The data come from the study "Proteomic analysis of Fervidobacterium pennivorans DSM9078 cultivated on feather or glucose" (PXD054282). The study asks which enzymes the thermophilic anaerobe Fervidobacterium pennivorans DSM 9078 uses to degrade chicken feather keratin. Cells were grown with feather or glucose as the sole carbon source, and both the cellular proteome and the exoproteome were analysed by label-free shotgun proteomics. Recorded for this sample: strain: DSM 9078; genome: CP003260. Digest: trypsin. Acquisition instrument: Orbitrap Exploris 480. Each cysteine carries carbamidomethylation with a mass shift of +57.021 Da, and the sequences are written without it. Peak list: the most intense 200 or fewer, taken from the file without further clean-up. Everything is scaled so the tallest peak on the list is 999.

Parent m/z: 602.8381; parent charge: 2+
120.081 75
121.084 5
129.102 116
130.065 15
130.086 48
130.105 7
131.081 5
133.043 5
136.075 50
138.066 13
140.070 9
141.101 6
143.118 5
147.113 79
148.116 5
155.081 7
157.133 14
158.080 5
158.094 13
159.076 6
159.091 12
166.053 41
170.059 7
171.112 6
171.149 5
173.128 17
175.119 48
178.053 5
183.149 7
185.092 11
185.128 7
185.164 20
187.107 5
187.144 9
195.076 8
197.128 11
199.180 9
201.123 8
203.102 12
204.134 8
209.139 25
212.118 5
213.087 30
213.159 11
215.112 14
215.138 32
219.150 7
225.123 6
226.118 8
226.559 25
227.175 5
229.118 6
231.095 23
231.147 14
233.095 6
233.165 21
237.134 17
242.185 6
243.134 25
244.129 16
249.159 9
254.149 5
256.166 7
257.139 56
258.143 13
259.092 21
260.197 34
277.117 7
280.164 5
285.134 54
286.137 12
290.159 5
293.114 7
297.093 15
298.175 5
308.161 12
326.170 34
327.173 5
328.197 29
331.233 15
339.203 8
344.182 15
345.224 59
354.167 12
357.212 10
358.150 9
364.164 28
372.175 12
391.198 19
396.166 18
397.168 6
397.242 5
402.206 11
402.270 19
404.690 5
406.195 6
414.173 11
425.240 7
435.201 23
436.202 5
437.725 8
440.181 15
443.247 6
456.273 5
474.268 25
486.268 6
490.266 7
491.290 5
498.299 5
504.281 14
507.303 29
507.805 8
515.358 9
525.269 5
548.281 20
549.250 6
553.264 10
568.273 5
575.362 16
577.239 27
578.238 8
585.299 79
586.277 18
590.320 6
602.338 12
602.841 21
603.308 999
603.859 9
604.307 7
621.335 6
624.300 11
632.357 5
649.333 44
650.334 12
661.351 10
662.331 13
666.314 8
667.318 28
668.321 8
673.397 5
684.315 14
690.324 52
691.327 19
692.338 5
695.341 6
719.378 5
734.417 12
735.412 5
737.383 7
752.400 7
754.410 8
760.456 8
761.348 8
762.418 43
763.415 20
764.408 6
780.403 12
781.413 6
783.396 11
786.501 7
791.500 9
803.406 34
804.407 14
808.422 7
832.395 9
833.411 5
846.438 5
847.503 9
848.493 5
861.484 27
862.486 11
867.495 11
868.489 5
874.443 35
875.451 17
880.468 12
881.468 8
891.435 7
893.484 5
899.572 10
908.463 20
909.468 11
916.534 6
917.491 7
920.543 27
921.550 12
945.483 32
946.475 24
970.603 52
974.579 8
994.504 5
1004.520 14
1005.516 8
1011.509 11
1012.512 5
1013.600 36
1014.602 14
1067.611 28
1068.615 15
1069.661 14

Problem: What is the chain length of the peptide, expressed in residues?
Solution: Number of residues: 10.

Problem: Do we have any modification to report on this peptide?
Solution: Nope.

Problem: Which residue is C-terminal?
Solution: The residue is lysine (K).

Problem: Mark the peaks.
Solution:
y1	147.113
y2	260.197
y3	331.233
y4	402.270
y5	515.358
y7	791.500
y8	920.543
y9	1067.611
b2	285.134
b3	414.173
b4	577.239
b5	690.324
b6	803.406
b6 2+	402.206
b7	874.443
b7 2+	437.725
b8	945.483
y1-H2O	129.102
y1-NH3	130.086
y2-H2O	242.185
b3-H2O	396.166
a2	257.139
a5	662.331
a8	917.491
parent 2+	602.841
int. IAA	256.166
int. EYI	406.195
int. FEY	440.181
int. FEYI	553.264
immonium F	120.081
immonium Y	136.075
immonium F iso1	121.084
y1-H2O iso1	130.105
y1 iso1	148.116
a2 iso1	258.143
b2 iso1	286.137
b3-H2O iso1	397.168
b4 iso1	578.238
b5 iso1	691.327
b6 iso1	804.407
b7 iso1	875.451
y8 iso1	921.550
y9 iso1	1068.615

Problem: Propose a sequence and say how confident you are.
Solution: HFEYIIAAIK, 0.99
Likely also present: ETIVITLACGK [z=2] - y2 204.134, b2 231.095, b3 344.182, y3 364.164, y4 435.201, b4 443.247, y6 649.333, y7 762.418, y8 861.484